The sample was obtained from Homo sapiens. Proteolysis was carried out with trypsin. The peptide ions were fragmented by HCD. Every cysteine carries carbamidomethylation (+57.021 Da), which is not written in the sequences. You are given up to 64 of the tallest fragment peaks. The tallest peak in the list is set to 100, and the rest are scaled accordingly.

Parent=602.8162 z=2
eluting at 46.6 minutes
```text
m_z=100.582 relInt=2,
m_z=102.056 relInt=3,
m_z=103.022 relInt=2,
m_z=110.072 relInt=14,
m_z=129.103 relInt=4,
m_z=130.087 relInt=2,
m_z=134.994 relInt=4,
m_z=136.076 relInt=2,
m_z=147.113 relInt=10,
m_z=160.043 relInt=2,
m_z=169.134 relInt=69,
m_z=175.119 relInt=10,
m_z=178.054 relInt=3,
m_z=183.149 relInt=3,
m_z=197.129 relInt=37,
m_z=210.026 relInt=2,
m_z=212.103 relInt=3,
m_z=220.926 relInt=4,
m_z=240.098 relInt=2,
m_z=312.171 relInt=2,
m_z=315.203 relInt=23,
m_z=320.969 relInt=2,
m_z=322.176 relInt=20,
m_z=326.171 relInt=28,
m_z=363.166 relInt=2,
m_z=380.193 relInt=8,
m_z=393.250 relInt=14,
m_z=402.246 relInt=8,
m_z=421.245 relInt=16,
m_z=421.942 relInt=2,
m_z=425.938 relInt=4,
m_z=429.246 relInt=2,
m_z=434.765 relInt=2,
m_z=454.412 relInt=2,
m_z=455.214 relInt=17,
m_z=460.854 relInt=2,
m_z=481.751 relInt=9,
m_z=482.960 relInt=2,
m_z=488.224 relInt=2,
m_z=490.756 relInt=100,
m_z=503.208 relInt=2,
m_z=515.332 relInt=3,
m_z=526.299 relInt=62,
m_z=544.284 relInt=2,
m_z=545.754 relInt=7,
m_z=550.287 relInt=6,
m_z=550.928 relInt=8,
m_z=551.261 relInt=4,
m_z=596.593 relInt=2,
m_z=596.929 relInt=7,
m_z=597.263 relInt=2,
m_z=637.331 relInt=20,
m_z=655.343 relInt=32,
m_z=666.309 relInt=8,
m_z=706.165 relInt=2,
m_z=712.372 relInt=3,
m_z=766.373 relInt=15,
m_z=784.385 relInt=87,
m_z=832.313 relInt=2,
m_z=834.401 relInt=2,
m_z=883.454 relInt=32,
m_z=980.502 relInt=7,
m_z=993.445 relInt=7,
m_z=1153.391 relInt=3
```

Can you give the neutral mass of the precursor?
1203.618 Da, obtained as 2 × (m/z − 1.00728).

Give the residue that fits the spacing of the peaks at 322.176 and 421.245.
Spacing 99.069 -> valine (V), residue mass 99.068.

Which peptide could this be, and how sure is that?
1. (-17.03)-QLPVEEPNPAK (confidence 99%)

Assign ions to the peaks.
102.056  immonium E
129.103  y_1-H2O
130.087  y_1-NH3
147.113  y_1
197.129  a_2
212.103  int. PN
315.203  y_3
322.176  b_3
326.171  int. PVE
380.193  int. PNPA
393.250  a_4
421.245  b_4
429.246  y_4
455.214  int. PVEE
481.751  y_9-H2O^2+
490.756  y_9^2+
526.299  y_5
550.287  b_5
637.331  y_6-H2O
655.343  y_6
666.309  int. PVEEPN
766.373  y_7-H2O
784.385  y_7
883.454  y_8
980.502  y_9